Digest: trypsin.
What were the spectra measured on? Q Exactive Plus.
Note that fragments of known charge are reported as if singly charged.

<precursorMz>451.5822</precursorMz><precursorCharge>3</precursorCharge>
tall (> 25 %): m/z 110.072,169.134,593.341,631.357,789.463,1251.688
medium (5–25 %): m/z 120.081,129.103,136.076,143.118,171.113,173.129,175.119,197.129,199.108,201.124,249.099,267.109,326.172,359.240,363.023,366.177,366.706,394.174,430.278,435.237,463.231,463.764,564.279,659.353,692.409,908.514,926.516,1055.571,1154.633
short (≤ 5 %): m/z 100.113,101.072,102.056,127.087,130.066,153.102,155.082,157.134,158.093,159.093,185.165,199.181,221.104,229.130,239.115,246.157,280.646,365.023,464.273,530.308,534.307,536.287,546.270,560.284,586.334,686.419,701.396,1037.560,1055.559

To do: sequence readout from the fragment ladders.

For the precursor at m/z 451.5822 in charge state 3+, the neutral mass is 1351.725 Da.

Reading the y ions from the C-terminus, with water plus a proton (19.018) as the start:
y1 175.119: +156.101 = R
y2 246.157: +71.038 = A
y3 359.240: +113.083 = L/I
y4 430.278: +71.038 = A
y5 593.341: +163.063 = Y
y6 692.409: +99.068 = V
y7 789.463: +97.054 = P
y8 926.516: +137.053 = H
y9 1055.559: +129.043 = E
y10 1154.633: +99.074 = V
y11 1251.688: +97.055 = P
Last y ion to whole peptide (MH+): 101.04 = T

For the b series, read from the N-terminus and start from a proton (1.007):
b2 199.108: +198.101 = a gap that may be P + T (this step gives no order)
b 564.279: +365.171 = a gap (residues unknown)

Answer: the peptide is TPVEHPVYALAR, with calculated mass 1351.725 Da. These steps cannot tell L from I.

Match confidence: 0.99
Identified fragments: 102.056 imm(E); 110.072 imm(H); 136.076 imm(Y); 158.093 y1-NH3; 169.134 int. PV-CO; 171.113 a2; 175.119 y1; 197.129 int. PV; 199.108 b2; 229.130 y2-NH3; 239.115 int. EH-CO; 246.157 y2; 249.099 int. EH-H2O; 267.109 int. EH; 326.172 int. PVE; 359.240 y3; 366.177 int. VEH; 430.278 y4; 463.231 int. PVEH; 463.764 y8++; 536.287 a5; 546.270 b5-H2O; 560.284 int. PVEHP; 564.279 b5; 593.341 y5; 659.353 int. PVEHPV; 692.409 y6; 789.463 y7; 926.516 y8; 1037.560 y9-H2O; 1055.559 y9; 1154.633 y10; 1251.688 y11